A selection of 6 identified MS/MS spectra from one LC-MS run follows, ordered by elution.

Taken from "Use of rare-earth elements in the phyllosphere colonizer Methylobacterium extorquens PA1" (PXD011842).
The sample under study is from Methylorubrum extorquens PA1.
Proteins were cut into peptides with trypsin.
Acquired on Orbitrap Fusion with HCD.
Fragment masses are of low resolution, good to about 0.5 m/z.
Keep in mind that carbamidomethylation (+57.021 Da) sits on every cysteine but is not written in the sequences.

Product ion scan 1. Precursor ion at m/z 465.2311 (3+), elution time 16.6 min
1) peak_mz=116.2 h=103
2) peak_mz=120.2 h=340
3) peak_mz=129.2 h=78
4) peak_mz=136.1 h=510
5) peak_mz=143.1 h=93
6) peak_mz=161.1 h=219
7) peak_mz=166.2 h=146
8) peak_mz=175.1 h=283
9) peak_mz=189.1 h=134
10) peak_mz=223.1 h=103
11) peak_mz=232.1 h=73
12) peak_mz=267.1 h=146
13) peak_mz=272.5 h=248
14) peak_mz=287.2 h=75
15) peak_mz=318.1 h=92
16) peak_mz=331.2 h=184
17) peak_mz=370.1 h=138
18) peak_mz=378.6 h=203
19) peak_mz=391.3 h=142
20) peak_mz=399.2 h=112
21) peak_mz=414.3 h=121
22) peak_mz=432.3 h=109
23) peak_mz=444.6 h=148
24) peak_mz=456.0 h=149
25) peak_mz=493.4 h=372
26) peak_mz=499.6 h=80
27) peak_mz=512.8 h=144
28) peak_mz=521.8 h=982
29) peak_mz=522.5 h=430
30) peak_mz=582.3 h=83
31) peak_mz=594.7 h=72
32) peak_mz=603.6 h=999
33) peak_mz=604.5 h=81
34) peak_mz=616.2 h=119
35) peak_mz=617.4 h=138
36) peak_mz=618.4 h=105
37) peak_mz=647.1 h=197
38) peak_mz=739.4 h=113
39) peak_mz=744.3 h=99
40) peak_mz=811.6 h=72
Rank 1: TSYGGTAPDNVRR
Conf.: confident, 99%
Modifications: none | Protein match: Argininosuccinate lyase (argH, A9W714)
Fragment annotation:
| m/z | ion |
|---|---|
| 136.1 | imm. Y |
| 161.1 | a2 |
| 166.2 | y2++ |
| 175.1 | y1 |
| 189.1 | b2 |
| 331.2 | y2 |
| 378.6 | y6++ |
| 414.3 | y7++ |
| 493.4 | y9++ |
| 521.8 | y10++ |
| 603.6 | y11++ |
| 647.1 | y12++ |

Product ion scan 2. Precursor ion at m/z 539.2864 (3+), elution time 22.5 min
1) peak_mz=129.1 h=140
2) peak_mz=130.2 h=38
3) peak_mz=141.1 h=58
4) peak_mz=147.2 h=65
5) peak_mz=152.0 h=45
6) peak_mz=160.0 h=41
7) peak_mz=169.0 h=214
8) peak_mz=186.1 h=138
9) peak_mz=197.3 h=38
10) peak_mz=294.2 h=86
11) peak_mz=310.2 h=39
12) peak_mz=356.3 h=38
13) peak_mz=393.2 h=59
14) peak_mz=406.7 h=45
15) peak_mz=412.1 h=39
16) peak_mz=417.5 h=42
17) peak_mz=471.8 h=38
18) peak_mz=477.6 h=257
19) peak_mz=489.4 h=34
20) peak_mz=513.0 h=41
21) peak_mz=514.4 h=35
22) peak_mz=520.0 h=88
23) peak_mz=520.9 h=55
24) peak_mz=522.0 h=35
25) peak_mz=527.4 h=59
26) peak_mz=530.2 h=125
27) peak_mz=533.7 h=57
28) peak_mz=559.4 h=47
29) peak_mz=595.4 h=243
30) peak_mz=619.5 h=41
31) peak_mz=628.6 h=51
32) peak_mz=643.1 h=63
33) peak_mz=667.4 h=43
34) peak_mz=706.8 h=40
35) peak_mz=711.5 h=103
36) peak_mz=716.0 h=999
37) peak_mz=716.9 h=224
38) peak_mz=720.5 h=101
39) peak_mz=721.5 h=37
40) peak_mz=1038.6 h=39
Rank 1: GQPVRKDDTPEVFK
Conf.: confident, 99%
Modifications: none | Protein match: Adenylate kinase (adk, A9W4R9)
Fragment annotation:
| m/z | ion |
|---|---|
| 129.1 | y1-H2O |
| 147.2 | y1 |
| 169.0 | b2-NH3 |
| 186.1 | b2 |
| 197.3 | y3++ |
| 294.2 | y2 |
| 310.2 | y5++ |
| 393.2 | y3 |
| 477.6 | y12+++ |
| 619.5 | y5 |
| 667.4 | y11++ |
| 716.0 | y12++ |
| 720.5 | y6 |
| 721.5 | y6 iso1 |

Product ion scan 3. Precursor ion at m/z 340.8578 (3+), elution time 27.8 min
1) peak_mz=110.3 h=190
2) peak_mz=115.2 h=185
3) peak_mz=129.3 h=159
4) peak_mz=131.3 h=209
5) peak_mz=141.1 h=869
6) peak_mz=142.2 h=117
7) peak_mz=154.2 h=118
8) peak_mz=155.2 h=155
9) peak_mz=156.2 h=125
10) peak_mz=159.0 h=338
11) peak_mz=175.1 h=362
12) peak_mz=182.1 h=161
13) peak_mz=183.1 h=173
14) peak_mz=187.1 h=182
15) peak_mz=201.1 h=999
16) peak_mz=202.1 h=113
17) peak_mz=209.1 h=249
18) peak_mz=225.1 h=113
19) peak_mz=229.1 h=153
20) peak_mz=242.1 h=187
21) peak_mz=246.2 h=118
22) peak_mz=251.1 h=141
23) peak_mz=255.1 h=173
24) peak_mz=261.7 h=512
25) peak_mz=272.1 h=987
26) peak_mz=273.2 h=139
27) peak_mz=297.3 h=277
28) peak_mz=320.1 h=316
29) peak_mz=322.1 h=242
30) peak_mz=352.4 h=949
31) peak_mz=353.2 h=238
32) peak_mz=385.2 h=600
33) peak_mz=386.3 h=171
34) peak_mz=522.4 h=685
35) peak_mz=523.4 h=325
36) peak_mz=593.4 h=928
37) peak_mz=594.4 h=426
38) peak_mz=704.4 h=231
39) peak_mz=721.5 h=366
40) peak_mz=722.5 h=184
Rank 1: ADIQAHLPR
Conf.: confident, 99%
Modifications: none
Fragment annotation:
| m/z | ion |
|---|---|
| 159.0 | a2 |
| 175.1 | y1 |
| 187.1 | b2 |
| 261.7 | y4++ |
| 272.1 | y2 or a3 |
| 297.3 | y5++ |
| 385.2 | y3 |
| 386.3 | y3 iso1 |
| 522.4 | y4 |
| 593.4 | y5 |
| 594.4 | y5 iso1 |
| 704.4 | y6-NH3 |
| 721.5 | y6 |
| 722.5 | y6 iso1 |

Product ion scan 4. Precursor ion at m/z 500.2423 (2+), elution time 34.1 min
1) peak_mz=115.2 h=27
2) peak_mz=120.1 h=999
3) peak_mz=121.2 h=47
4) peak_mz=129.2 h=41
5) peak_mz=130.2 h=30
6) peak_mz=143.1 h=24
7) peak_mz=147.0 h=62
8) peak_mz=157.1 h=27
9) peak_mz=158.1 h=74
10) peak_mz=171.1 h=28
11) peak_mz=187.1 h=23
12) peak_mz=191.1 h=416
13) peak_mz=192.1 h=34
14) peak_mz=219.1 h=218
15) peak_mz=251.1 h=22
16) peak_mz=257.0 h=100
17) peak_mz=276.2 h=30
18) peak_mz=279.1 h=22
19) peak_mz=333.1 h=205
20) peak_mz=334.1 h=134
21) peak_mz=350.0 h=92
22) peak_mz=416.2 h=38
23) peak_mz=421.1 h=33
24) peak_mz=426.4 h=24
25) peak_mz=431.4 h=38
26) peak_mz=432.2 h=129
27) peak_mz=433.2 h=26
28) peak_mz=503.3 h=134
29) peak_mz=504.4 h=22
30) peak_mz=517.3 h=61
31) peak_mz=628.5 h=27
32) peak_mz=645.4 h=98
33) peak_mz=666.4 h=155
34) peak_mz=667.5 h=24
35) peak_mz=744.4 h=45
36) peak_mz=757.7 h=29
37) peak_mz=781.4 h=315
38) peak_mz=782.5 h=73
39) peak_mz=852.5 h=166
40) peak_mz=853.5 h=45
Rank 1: FADYAVGEK
Conf.: confident, 99%
Modifications: none
Fragment annotation:
| m/z | ion |
|---|---|
| 129.2 | y1-H2O |
| 147.0 | y1 |
| 191.1 | a2 |
| 219.1 | b2 |
| 276.2 | y2 |
| 333.1 | y3 |
| 432.2 | y4 |
| 433.2 | y4 iso1 |
| 503.3 | y5 |
| 504.4 | y5 iso1 |
| 666.4 | y6 |
| 667.5 | y6 iso1 |
| 781.4 | y7 |
| 782.5 | y7 iso1 |
| 852.5 | y8 |

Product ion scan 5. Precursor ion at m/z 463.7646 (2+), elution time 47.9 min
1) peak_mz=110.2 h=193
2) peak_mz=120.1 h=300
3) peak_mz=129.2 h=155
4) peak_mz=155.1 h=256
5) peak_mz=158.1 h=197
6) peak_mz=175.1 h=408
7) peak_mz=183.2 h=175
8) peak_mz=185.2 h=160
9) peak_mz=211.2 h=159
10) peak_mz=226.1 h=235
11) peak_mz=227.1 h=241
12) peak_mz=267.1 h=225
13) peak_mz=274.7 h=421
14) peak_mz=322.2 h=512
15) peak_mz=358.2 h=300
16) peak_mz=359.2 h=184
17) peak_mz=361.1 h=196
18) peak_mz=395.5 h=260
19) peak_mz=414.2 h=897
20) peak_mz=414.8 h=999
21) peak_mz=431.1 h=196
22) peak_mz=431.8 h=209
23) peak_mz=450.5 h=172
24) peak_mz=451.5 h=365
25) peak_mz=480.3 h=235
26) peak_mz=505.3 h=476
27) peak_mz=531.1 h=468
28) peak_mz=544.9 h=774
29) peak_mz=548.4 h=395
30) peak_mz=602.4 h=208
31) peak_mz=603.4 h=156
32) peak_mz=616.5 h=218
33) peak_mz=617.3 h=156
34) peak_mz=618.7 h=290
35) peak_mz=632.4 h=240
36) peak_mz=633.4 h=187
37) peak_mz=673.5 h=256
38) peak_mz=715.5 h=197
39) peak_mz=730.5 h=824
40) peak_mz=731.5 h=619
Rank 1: VPGAAGLWR
Conf.: confident, 99%
Modifications: none
Fragment annotation:
| m/z | ion |
|---|---|
| 158.1 | y1-NH3 |
| 175.1 | y1 |
| 226.1 | a3 |
| 361.1 | y2 |
| 414.2 | y8++ |
| 531.1 | y4 |
| 548.4 | b7-H2O |
| 602.4 | y5 |
| 673.5 | y6 |
| 730.5 | y7 |

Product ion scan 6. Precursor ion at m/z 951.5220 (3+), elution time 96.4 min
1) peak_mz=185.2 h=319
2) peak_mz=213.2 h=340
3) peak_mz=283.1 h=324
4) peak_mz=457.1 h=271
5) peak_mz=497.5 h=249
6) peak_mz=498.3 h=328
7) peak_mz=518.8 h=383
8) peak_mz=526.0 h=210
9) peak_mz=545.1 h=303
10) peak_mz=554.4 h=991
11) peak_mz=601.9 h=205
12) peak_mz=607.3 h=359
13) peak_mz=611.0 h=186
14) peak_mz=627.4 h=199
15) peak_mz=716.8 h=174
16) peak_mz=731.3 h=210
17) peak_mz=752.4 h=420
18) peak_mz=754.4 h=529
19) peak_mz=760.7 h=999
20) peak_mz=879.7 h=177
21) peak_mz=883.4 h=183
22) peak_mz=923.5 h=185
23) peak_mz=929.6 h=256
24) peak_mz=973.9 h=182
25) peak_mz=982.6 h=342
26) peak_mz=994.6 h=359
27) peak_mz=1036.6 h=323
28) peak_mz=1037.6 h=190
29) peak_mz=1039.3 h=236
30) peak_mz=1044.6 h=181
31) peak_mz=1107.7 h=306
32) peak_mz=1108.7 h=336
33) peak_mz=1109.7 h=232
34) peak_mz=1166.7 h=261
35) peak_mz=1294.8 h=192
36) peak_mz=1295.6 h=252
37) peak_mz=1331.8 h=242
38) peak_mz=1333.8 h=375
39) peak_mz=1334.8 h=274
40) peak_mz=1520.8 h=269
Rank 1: ILDERGPALAALLPQGAALVEFGSGSTAK
Conf.: fairly confident, 90%
Modifications: none
Fragment annotation:
| m/z | ion |
|---|---|
| 518.8 | b10++ |
| 554.4 | b11++ |
| 601.9 | b12-H2O++ |
| 607.3 | y7 |
| 611.0 | b12++ |
| 627.4 | b5 |
| 754.4 | y8 |
| 760.7 | y16++ |
| 879.7 | b18++ |
| 883.4 | y9 |
| 982.6 | y10 |
| 1036.6 | b10 or y22++ |
| 1107.7 | b11 |
| 1166.7 | y12 |
| 1294.8 | y14 |
| 1333.8 | b13 |
| 1334.8 | b13 iso1 |